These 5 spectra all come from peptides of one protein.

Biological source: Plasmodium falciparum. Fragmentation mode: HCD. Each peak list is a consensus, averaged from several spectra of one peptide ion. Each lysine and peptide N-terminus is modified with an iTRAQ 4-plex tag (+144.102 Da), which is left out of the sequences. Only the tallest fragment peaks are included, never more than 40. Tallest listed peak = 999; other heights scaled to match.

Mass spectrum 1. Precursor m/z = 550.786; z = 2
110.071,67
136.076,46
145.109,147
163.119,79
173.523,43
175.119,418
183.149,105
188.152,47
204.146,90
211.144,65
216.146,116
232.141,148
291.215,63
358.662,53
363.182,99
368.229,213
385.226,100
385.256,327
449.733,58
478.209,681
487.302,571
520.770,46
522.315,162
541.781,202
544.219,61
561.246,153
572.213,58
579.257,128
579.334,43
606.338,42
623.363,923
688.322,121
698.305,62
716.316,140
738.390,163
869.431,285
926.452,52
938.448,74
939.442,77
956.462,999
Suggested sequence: SMDTHPIR, very high
Assignments:
110.071: imm(H)
145.109: tag ion
175.119: y(1)
183.149: int. PI-CO
204.146: a(1)
211.144: int. PI
232.141: b(1)
358.662: b(5)²⁺
363.182: b(2)
368.229: y(3)-NH3
385.256: y(3)
478.209: b(3)
522.315: y(4)
541.781: parent-H2O²⁺
561.246: b(4)-H2O
579.257: b(4)
606.338: y(5)-NH3
623.363: y(5)
688.322: a(5)
698.305: b(5)-H2O
716.316: b(5)
738.390: y(6)
869.431: y(7)
926.452: b(7)

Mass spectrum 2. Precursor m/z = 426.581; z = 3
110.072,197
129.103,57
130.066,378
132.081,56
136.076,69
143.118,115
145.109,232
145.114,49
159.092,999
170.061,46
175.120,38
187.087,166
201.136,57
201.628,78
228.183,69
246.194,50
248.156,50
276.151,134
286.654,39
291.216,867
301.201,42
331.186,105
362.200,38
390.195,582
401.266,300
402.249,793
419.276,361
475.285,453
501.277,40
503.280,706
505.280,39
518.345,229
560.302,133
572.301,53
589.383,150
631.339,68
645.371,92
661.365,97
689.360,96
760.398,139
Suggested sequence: MNLWAVQK, very high
Assignments:
145.109: tag ion
159.092: imm(W)
201.628: y(2)-NH3²⁺
248.156: a(1)
276.151: b(1)
291.216: y(1)
362.200: a(2)
390.195: b(2)
401.266: y(2)-H2O
402.249: y(2)-NH3
419.276: y(2)
475.285: a(3)
503.280: b(3)
518.345: y(3)
589.383: y(4)
661.365: a(4)
689.360: b(4)
760.398: b(5)

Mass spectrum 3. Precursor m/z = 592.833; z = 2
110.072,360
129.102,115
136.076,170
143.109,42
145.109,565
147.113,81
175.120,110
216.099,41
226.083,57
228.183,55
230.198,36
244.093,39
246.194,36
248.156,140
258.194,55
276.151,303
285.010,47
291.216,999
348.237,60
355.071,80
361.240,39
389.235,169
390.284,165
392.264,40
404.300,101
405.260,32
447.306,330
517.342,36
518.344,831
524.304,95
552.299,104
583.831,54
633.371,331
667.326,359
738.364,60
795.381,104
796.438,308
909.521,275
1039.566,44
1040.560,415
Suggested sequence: MLYDAGVK, very high
Assignments:
136.076: imm(Y)
145.109: tag ion
244.093: int. DAG
248.156: a(1)
276.151: b(1)
291.216: y(1)
361.240: a(2)
389.235: b(2)
390.284: y(2)
447.306: y(3)
518.344: y(4)
524.304: a(3)
552.299: b(3)
583.831: parent-H2O²⁺
633.371: y(5)
667.326: b(4)
738.364: b(5)
795.381: b(6)
796.438: y(6)
909.521: y(7)

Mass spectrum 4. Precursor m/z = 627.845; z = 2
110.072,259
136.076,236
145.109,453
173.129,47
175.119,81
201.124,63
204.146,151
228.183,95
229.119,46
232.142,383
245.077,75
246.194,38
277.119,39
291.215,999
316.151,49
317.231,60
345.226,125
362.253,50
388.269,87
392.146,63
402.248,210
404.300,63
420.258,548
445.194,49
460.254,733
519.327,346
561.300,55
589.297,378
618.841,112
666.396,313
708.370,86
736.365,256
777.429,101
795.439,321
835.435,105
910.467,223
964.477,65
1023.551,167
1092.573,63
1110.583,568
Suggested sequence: SLDEFVEK, very high
Assignments:
145.109: tag ion
201.124: int. LD-CO
204.146: a(1)
229.119: int. LD
232.142: b(1)
245.077: int. DE
277.119: int. EF
291.215: y(1)
317.231: a(2)
345.226: b(2)
392.146: int. DEF
402.248: y(2)-H2O
420.258: y(2)
460.254: b(3)
519.327: y(3)
561.300: a(4)
589.297: b(4)
618.841: parent-H2O²⁺
666.396: y(4)
708.370: a(5)
736.365: b(5)
777.429: y(5)-H2O
795.439: y(5)
835.435: b(6)
910.467: y(6)
964.477: b(7)
1023.551: y(7)

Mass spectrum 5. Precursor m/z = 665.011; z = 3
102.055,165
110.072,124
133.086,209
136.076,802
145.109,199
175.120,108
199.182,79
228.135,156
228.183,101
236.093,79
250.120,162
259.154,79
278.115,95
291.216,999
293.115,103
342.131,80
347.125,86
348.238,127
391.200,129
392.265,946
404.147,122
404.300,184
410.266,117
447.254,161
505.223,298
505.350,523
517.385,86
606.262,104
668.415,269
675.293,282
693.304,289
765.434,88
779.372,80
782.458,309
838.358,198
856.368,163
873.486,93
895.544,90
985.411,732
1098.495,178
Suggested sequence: NMDTSYEIINYLTK, very high
Assignments:
102.055: imm(E)
136.076: imm(Y)
145.109: tag ion
228.135: int. IN
250.120: int. NY-CO
259.154: b(1)
278.115: int. NY
291.216: y(1)
293.115: int. YE
391.200: int. INY
392.265: y(2)
505.223: b(3)
505.350: y(3)
668.415: y(4)
675.293: b(5)-H2O
693.304: b(5)
765.434: y(5)-NH3
782.458: y(5)
838.358: b(6)-H2O
856.368: b(6)
895.544: y(6)
985.411: b(7)
1098.495: b(8)

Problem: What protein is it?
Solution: Adenosine deaminase (ADA, Q8IJA9).

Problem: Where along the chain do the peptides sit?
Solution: NMDTSYEIINYLTK (5-18), SLDEFVEK (88-95), SMDTHPIR (293-300), MLYDAGVK (301-308), MNLWAVQK (344-351).

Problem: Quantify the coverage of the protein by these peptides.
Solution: Together they cover 46 out of 367 residues (13%).